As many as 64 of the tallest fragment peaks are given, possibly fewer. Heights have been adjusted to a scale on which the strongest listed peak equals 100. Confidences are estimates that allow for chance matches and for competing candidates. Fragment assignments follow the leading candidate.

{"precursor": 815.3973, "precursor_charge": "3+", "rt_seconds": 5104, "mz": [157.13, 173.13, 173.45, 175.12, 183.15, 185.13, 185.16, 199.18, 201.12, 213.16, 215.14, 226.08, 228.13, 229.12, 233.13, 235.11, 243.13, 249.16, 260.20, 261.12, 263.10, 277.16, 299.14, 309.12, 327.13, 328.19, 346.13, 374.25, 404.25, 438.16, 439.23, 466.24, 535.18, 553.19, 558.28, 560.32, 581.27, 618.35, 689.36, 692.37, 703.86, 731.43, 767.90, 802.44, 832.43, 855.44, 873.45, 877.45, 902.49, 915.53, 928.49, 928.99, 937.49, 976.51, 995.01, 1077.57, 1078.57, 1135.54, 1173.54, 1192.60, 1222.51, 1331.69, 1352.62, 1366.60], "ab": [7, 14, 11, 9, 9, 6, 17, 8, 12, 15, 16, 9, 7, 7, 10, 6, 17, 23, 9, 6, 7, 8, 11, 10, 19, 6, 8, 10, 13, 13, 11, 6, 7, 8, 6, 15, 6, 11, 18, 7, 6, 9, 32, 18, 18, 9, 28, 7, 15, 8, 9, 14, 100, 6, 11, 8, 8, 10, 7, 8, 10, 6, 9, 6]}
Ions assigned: y3 +ARK = 374.25; y5 +GE = 560.32; y6 +E = 689.36; y7 +L = 802.44; y8 +L = 915.53; y13++ = 767.90; y14++ +E = 832.43; y16++ +PL = 937.49; y17++ +D = 995.01; b2 +[-17.0265]-QN = 226.08; b3 +T = 327.13; y16-H2O++ = 928.49; y16-NH3++ = 928.99; b3-H2O = 309.12; b4-H2O = 438.16; b5-H2O = 553.19; a3 = 299.14; LE-CO internal = 215.14; LE internal = 243.13; YL-CO internal = 249.16; YL internal = 277.16; TED internal = 346.13
Sequence: [-17.0265]-QNTEDPLEGERNYLLEGEARK [high]
Modifications: cyclisation to pyroglutamate on the N-terminus
Chemical formula: C103H162N30O39
Calculated monoisotopic mass: 2443.1615 Da
Precursor error: +3.5 ppm
Bonds covered: 11 of 20
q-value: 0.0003
Source protein: Peptidase S8/S53 domain-containing protein (HMPREF0397_1983, D5RFJ8)
Residues: 623-643
Taxon: Fusobacterium nucleatum
Measured neutral mass: 2443.170 Da

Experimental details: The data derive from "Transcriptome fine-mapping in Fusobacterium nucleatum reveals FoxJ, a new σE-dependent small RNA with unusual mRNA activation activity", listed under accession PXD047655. Material from Fusobacterium nucleatum subsp. nucleatum ATCC 23726 was analysed. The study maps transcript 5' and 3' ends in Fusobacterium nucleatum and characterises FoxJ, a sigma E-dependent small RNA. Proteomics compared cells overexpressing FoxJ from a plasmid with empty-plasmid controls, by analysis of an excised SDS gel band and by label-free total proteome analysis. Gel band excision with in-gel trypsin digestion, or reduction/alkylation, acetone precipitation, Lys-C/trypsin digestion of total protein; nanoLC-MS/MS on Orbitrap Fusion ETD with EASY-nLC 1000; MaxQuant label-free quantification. Recorded for this sample: strain: ATCC 23726; material: cells; genome: NZ_CP028109.1. Proteins were proteolysed with trypsin. Measured on Orbitrap Fusion (HCD).